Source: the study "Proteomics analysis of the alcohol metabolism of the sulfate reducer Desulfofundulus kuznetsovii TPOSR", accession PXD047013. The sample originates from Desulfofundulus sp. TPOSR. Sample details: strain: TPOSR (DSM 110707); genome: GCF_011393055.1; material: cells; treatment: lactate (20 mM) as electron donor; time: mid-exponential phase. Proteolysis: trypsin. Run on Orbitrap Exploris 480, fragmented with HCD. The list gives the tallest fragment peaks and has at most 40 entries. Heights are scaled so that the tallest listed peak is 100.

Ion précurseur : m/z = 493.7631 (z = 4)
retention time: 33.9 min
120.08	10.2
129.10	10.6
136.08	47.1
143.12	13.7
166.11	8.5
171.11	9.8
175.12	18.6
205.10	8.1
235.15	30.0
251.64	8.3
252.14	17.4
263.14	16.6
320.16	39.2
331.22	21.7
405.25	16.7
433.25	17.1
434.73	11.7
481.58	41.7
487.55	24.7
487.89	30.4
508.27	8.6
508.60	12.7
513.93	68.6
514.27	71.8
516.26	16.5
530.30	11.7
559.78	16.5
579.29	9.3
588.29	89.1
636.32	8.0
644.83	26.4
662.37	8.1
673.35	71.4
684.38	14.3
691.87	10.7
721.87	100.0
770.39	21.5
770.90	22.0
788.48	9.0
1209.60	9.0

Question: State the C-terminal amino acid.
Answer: Arginine, i.e. R.

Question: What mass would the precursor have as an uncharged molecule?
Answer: The m/z less the proton mass (1.00728), all multiplied by 4, is 1971.023 Da.

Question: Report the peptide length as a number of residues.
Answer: Its length is 17 residues.

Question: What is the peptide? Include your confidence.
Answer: VYGLPPGLGSYVHWDRR (confidence 0.99)

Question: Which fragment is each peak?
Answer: Y immonium (136.08), GL-CO internal (143.12), y2^2 (166.11), GL internal (171.11), y1 (175.12), a2 (235.15), PPG internal (252.14), b2 (263.14), b3 (320.16), y2 (331.22), a4 (405.25), b4 (433.25), y6^2 (434.73), y12^3 (481.58), y13^3 (513.93), y13^3+i (514.27), y7^2 (516.26), b5 (530.30), y8^2 (559.78), y9-H2O^2 (579.29), y9^2 (588.29), y10-NH3^2 (636.32), y10^2 (644.83), y11^2 (673.35), b7 (684.38), y12^2 (721.87), y13^2 (770.39)

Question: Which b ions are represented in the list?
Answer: b2, b3, b4, b5 and b7.